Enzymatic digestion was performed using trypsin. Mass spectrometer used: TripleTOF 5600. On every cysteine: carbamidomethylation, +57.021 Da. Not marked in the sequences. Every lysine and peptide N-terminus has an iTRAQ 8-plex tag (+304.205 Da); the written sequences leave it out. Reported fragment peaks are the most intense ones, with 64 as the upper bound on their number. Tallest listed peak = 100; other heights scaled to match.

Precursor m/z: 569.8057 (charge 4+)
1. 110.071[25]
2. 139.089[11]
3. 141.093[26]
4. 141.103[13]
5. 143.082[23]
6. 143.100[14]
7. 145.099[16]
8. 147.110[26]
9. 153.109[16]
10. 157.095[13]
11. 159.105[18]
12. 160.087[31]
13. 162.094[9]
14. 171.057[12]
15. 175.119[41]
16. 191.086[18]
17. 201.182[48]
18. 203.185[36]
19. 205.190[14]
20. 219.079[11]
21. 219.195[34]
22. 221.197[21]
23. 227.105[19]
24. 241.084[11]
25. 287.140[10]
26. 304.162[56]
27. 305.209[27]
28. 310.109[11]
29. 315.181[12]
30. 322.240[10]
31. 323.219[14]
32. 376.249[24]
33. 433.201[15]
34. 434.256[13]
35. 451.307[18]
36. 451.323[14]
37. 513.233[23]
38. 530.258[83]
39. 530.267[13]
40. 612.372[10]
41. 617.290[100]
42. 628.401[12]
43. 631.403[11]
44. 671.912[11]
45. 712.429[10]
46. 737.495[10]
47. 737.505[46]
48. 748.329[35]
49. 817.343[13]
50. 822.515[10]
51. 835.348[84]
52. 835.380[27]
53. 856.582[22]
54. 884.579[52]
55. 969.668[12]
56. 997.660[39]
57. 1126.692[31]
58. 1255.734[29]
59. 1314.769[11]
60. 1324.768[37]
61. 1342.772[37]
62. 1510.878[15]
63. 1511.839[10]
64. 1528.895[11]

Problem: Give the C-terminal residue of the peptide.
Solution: R, that is, arginine.

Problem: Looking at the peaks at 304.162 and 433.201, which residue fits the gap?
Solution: The gap is 129.039, which matches glutamate (E), residue mass 129.043.

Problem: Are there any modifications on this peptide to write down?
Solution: Negative.

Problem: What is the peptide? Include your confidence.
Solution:
  KFLEESVSMSPEER	very strong

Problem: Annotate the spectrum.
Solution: 175.119 [y1] | 304.162 [y2] | 433.201 [y3] | 530.258 [y4] | 617.290 [y5] | 748.329 [y6] | 835.348 [y7] | 737.505 [b1] | 884.579 [b2] | 997.660 [b3] | 1126.692 [b4] | 1255.734 [b5] | 1342.772 [b6] | 1528.895 [b8] | 287.140 [y2-17] | 513.233 [y4-17] | 817.343 [y7-18] | 1324.768 [b6-18] | 712.429 [b7-18(2+)] | 1510.878 [b8-18] | 1511.839 [b8-17] | 856.582 [a2] | 969.668 [a3] | 191.086 [internal SM-28] | 219.079 [internal SM] | 305.209 [tag ion]